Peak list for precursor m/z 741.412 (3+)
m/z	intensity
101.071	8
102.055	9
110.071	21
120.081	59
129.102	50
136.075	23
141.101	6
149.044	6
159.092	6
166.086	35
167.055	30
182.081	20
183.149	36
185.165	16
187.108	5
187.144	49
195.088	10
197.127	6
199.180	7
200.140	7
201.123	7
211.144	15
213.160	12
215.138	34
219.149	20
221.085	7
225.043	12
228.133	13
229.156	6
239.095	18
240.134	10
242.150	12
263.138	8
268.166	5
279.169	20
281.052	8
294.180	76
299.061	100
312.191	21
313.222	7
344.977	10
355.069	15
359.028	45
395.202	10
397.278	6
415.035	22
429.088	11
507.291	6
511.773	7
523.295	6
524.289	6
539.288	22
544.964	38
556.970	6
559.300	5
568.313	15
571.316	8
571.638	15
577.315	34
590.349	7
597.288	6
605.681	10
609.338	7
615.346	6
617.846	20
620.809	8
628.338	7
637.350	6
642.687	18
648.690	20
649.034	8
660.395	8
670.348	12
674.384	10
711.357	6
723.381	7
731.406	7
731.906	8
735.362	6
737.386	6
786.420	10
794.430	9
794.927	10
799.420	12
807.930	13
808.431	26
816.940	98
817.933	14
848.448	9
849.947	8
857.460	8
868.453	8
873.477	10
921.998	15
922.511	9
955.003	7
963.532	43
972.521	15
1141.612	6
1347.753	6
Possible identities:
- HGTVKAENGKLVINGNPITIF	confident
Elemental formula: C100H164N28O29; Explained intensity: 38%; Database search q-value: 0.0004; Taxon: Homo sapiens; Precursor neutral mass: 2221.214 Da; Residues the ladder does not order: H1-G2, T3-V4, A6-E7, N8-K10, G15-N16, P17-I18
Marked peaks:
166.09 → y1
279.17 → y2
590.35 → y5
195.09 → b2
395.20 → b4
523.30 → b5
723.38 → b7
511.77 → b10^2+
568.31 → b11^2+
617.85 → b12^2+
1347.75 → b13
674.38 → b13^2+
731.41 → b14^2+
816.94 → b16^2+
922.00 → b18^2+
972.52 → b19^2+
857.46 → y8-H2O
577.32 → b6-NH3
559.30 → b11-H2O^2+
609.34 → b12-NH3^2+
807.93 → b16-H2O^2+
808.43 → b16-NH3^2+
963.53 → b19-H2O^2+
294.18 → PIT-H2O internal
312.19 → PIT internal
102.06 → immonium E
110.07 → immonium H
120.08 → immonium F
731.91 → b14^2+ 13C

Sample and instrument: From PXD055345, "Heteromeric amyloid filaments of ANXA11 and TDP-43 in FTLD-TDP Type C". The sample was taken from Homo sapiens. The sample: material: prefrontal cortex, sarkosyl-insoluble filament extract; clinical group: FTLD-TDP type C; extract: sarkosyl-insoluble, chymotrypsin digest; fraction: 5. Enzyme: chymotrypsin. Note that the data were acquired on Q Exactive Plus with HCD fragmentation.